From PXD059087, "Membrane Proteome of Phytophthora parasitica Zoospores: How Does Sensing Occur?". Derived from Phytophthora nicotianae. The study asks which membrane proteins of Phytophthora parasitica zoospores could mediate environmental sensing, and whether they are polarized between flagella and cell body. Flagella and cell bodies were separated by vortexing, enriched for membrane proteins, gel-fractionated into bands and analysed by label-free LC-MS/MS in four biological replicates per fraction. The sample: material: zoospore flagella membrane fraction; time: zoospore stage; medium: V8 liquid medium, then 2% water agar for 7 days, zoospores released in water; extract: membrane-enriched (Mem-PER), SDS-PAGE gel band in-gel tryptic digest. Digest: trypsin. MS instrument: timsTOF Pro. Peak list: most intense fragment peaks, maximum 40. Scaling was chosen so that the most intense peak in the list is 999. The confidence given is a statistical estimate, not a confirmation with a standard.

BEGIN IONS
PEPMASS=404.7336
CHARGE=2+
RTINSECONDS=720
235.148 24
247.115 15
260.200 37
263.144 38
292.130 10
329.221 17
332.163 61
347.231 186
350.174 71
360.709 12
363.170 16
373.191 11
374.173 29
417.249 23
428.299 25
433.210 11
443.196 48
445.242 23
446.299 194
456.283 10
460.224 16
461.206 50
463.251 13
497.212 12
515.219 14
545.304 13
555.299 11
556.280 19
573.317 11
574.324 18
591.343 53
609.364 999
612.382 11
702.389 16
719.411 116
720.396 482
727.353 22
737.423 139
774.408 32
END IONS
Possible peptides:
1. AQYVSLK (high)
Monoisotopic mass: 807.4491 Da
Error: +4.4 ppm
Intensity explained: 80%
Bonds covered: 5 of 6
Residues whose order the peaks leave open: L6-K7
Annotated peaks:
* 260.200 = y2
* 347.231 = y3
* 446.299 = y4
* 609.364 = y5
* 737.423 = y6
* 363.170 = b3
* 329.221 = y3-H2O
* 719.411 = y6-H2O
* 720.396 = y6-NH3
* 292.130 = int QY
* 332.163 = int YVS-H2O
* 350.174 = int YVS